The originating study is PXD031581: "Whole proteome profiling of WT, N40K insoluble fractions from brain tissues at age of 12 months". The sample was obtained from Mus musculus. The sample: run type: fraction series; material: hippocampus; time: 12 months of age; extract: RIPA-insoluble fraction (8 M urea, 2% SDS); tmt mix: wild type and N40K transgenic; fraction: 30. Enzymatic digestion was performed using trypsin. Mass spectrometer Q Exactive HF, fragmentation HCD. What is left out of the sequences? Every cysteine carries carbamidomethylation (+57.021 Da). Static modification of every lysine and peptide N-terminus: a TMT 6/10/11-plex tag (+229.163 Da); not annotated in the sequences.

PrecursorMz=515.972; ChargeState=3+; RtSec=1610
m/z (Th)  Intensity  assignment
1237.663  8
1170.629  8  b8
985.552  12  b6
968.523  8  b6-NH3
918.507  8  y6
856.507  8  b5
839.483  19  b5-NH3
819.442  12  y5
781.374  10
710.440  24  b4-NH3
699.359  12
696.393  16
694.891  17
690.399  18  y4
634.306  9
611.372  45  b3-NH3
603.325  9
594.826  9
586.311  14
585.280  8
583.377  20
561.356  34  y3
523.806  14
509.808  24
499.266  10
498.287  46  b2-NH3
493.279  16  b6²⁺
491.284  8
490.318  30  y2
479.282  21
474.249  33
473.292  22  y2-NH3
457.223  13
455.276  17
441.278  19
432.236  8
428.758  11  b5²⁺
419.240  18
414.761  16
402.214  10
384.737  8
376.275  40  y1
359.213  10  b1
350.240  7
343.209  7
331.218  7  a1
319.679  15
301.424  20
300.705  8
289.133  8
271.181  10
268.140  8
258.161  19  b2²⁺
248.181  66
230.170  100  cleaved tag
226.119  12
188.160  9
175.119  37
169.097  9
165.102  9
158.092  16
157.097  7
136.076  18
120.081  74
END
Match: ERIVEEANK
How sure: 99%
Next best: none in contention
Modifications: only the fixed ones | Monoisotopic mass: 1544.8928 Da | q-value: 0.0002 | Protein's organism: Mus musculus | Neutral mass: 1544.894 Da | Order taken from the database: none